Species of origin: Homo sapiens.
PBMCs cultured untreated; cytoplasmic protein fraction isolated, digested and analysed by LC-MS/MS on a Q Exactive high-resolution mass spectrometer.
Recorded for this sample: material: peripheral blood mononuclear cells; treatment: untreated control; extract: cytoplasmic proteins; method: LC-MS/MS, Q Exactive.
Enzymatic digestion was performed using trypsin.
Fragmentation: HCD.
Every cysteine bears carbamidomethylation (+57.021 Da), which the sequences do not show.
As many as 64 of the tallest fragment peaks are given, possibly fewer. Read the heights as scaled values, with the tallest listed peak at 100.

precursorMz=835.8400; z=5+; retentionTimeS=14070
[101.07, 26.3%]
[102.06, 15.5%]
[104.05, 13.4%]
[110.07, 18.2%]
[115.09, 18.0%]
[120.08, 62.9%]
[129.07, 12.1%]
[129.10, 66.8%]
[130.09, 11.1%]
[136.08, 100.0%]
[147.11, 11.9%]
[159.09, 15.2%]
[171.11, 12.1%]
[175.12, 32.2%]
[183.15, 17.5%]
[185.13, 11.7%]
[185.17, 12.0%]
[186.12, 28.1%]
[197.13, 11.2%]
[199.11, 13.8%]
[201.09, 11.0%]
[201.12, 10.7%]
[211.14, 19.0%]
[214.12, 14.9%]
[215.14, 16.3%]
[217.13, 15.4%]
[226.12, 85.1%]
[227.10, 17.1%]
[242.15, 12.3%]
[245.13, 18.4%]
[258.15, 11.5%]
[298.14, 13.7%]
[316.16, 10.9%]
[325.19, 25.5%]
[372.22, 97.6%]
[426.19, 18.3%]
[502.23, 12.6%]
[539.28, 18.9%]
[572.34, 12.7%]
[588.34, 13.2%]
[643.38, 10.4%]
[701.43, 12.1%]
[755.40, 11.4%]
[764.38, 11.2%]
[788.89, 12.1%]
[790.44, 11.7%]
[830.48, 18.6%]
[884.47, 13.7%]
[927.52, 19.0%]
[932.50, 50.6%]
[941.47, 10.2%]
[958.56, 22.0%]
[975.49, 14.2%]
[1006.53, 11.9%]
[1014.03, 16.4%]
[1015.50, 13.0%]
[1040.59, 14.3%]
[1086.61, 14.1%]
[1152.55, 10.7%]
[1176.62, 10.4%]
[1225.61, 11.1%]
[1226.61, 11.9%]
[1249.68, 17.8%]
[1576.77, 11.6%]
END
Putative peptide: GVAEKTVLELMNPEAQLPQ[+0.9840]VYPFAADLYQKELATLQR 0.55; alternatively GVAEKTVLELMN[+0.9840]PEAQLPQVYPFAADLYQKELATLQR 0.20; alternatively GVAEKTVLELMNPEAQ[+0.9840]LPQVYPFAADLYQKELATLQR 0.10
From protein: Ras GTPase-activating-like protein IQGAP1 (IQGAP1, P46940)
Residues: 402-438
Fragment matches under the best match:
- 101.07: imm Q
- 102.06: imm E
- 104.05: imm M
- 120.08: imm F
- 129.10: a2
- 136.08: imm Y
- 175.12: y1
- 298.14: PEA internal
- 316.16: PFA internal
- 502.23: PFAAD internal
- 539.28: PEAQL internal
- 588.34: y5
- 701.43: y6
- 830.48: y7
- 927.52: b9
- 932.50: y16 2+
- 958.56: y8
- 1014.03: y17 2+
- 1040.59: b10
- 1086.61: y9
- 1176.62: y20 2+
- 1249.68: y10